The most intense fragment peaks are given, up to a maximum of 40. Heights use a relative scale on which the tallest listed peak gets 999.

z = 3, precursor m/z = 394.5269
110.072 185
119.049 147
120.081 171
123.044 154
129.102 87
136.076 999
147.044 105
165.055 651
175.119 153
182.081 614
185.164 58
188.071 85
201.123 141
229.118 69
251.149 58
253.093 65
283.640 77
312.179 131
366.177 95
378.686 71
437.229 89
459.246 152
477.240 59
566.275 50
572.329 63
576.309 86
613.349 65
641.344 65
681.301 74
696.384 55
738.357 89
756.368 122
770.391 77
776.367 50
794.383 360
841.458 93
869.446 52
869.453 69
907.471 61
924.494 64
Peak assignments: 136.08: Imm-Y | 182.08: y1 | 110.07: Imm-H | 120.08: Imm-F | 201.12: a2 | 756.37: b6 | 366.18: b3 | 841.46: a7 | 738.36: b6-H2O | 378.69: b6^2+ | 229.12: b2 | 869.45: b7 | 641.34: b5 | 613.35: a5 | 253.09: DH internal
Assignment: LDHKFDLMY
Confidence in the match: firm
Mods: none
Intensity explained: 49%
Cleavages seen: 6 of 8
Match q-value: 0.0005

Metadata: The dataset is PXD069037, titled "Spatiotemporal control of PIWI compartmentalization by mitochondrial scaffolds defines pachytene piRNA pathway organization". Species sampled: Mus musculus. The sample: material: testis; genotype: wild type; time: adult; extract: immunoprecipitate. The protein sample was treated with trypsin for digestion. Which instrument? Q Exactive. Fragment peaks have been charge-reduced to 1+ wherever their charge could be determined.